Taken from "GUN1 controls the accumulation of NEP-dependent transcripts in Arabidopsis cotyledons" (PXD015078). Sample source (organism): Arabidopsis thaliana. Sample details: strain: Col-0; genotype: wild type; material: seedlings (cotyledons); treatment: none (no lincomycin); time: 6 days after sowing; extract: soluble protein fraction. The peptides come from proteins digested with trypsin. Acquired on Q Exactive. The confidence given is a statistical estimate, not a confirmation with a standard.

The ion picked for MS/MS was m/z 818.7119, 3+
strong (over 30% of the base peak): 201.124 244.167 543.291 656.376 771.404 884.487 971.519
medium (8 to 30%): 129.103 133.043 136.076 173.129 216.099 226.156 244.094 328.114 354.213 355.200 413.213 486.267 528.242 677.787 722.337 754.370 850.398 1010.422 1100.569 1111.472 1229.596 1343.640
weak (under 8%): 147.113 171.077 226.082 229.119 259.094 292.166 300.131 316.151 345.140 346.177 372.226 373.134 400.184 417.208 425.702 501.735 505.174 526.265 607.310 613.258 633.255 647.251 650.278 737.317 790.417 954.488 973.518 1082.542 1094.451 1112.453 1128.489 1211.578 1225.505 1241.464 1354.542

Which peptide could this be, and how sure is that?
ISYKDDQC[+57.0215]TNEESIDIGNQPK 0.99

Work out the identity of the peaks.
- y1-H2O, 129.103
- immonium C(cam), 133.043
- immonium Y, 136.076
- y1, 147.113
- a2, 173.129
- b2, 201.124
- internal TN, 216.099
- y2-H2O, 226.156
- internal ID, 229.119
- internal DQ, 244.094
- y2, 244.167
- internal EE, 259.094
- internal YK, 292.166
- internal GNQ, 300.131
- internal SID, 316.151
- internal TNE, 345.140
- b3-H2O, 346.177
- y3-H2O, 354.213
- y3-NH3, 355.200
- y3, 372.226
- internal NEE, 373.134
- internal DIGN, 400.184
- internal IGNQ, 413.213
- b7++, 425.702
- y4, 486.267
- internal DQC[+57.0215]T, 505.174
- y5-NH3, 526.265
- y5, 543.291
- b5, 607.310
- b10++, 613.258
- y6, 656.376
- b11++, 677.787
- b6, 722.337
- y7-NH3, 754.370
- y7, 771.404
- b7, 850.398
- y8, 884.487
- y9-NH3, 954.488
- y9, 971.519
- b8, 1010.422
- y10-H2O, 1082.542
- b9-NH3, 1094.451
- y10, 1100.569
- b9, 1111.472
- y11-H2O, 1211.578
- b10, 1225.505
- y11, 1229.596
- y12, 1343.640
- b11, 1354.542